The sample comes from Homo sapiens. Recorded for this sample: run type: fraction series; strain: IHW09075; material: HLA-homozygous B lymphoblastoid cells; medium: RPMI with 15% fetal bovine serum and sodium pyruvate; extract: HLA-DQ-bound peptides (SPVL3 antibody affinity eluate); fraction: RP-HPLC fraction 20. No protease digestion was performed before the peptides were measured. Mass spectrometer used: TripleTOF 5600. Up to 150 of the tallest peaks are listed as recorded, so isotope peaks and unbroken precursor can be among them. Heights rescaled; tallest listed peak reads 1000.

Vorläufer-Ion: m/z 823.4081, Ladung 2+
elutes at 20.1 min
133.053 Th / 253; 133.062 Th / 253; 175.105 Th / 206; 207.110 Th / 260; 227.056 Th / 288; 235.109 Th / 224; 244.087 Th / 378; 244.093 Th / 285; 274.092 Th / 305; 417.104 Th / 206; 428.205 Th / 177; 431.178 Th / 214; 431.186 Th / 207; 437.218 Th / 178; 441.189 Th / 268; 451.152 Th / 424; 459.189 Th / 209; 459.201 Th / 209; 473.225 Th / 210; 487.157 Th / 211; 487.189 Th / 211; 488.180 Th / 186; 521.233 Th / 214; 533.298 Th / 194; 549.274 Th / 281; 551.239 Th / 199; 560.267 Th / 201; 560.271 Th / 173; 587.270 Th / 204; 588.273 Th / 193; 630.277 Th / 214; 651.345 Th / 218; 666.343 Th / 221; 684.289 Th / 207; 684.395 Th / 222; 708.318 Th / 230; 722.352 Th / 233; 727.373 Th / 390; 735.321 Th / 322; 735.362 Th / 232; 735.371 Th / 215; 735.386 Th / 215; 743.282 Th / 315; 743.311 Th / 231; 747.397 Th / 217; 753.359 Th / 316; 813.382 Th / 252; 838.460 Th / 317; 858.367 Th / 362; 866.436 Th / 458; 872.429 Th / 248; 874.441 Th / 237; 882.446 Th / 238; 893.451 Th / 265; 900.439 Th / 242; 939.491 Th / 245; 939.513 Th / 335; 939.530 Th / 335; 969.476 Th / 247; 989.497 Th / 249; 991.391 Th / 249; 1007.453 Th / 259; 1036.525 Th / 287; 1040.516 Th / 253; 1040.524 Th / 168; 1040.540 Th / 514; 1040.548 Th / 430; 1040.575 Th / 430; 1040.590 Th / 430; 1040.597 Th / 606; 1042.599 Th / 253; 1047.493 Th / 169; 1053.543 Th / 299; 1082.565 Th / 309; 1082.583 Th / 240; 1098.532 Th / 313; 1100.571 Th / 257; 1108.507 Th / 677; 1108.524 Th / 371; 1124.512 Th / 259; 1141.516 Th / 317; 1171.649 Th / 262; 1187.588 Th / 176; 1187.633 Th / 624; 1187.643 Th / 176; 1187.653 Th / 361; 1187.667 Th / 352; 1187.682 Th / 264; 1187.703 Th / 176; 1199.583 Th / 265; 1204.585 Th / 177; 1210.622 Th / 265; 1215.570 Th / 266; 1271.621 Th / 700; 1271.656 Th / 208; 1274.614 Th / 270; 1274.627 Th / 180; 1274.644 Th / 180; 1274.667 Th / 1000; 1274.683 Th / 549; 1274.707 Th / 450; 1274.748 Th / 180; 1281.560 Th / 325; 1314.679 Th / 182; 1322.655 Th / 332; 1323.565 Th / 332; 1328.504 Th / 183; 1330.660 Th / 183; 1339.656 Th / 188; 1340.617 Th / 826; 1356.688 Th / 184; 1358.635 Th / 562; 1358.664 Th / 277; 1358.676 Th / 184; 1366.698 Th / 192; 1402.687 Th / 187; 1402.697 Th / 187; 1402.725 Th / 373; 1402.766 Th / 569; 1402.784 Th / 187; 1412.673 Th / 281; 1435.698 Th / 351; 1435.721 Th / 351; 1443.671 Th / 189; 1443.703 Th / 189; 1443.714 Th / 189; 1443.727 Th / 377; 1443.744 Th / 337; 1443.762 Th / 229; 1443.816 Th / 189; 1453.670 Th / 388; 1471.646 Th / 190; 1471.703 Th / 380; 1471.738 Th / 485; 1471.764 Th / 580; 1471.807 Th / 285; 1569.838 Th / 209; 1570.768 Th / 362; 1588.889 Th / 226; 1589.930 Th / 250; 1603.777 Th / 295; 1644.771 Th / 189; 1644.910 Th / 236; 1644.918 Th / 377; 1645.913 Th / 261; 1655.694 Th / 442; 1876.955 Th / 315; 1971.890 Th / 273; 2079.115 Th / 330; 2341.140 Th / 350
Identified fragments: 175.105 is y2 | 882.446 is y8 | 939.491 is y9 | 1040.540 is y10 | 1187.633 is y11 | 1274.614 is y12 | 1402.725 is y13 | 244.093 is b2 | 459.189 is b4 | 1007.453 is b9 | 1108.507 is b10 | 1358.635 is b12 | 1471.703 is b13 | 1570.768 is b14 | 441.189 is b4-H2O | 1340.617 is b12-H2O | 1453.670 is b13-H2O | 431.186 is a4 | 1443.703 is a13
Ranking:
1) DQQSFTGSRTYSLVG, probability 0.99
Formula: C70H108N20O26
Calculated monoisotopic mass: 1644.7744 Da
Mass error: +16.6 ppm
Explained intensity: 16%
Bonds covered: 11 of 14
Protein match: Linker for activation of T-cells family member 2 (LAT2, Q9GZY6)
Position in protein: 48-62
Organism: Homo sapiens
Stretches of unproven order: D1-Q2, S8-R9, Y11-S12